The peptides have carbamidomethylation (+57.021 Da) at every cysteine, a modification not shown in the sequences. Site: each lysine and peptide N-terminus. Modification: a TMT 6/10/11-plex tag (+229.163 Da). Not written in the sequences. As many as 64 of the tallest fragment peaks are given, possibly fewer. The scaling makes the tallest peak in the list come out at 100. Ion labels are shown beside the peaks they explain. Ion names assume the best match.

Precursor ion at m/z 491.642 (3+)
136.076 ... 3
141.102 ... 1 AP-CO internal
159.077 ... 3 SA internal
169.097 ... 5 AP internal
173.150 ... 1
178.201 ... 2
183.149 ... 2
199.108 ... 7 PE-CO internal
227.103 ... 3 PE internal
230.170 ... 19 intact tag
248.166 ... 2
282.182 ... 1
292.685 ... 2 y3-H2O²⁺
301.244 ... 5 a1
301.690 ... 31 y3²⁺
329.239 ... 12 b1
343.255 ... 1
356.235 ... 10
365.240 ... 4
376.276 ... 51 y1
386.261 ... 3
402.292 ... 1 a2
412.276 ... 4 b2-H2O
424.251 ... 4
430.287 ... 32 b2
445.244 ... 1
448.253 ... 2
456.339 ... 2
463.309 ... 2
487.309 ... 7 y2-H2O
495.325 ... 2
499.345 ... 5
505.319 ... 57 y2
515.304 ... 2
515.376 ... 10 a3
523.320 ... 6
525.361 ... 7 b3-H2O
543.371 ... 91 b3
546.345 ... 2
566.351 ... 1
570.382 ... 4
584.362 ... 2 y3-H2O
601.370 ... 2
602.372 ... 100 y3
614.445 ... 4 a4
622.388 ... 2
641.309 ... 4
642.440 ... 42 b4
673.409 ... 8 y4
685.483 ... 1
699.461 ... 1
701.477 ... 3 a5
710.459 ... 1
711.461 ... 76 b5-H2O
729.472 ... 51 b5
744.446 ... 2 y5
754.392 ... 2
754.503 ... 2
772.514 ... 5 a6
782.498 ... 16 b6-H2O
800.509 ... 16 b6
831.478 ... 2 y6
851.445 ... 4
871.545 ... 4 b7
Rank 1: VTLVSAAPEK [near certain, 99%]
Elemental formula: C61[13C]8H119N13[15N]2O19; Calculated monoisotopic mass: 1471.9016 Da; Matched intensity: 89%; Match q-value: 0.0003; Source protein: Acyl-coenzyme A thioesterase 13 (Acot13, Q9CQR4); Residues: 28-37; Protein's organism: Mus musculus

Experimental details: Sample source (organism): Mus musculus. Recorded for this sample: run type: fraction series; material: liver; genotype: Hlcs floxed; time: 24 h fasted; tmt mix: eGFP-injected control and iCre-injected Hlcs liver knockout; fraction: 9. The digestion used trypsin. The spectra come from Orbitrap Fusion Lumos, and fragmentation was by HCD.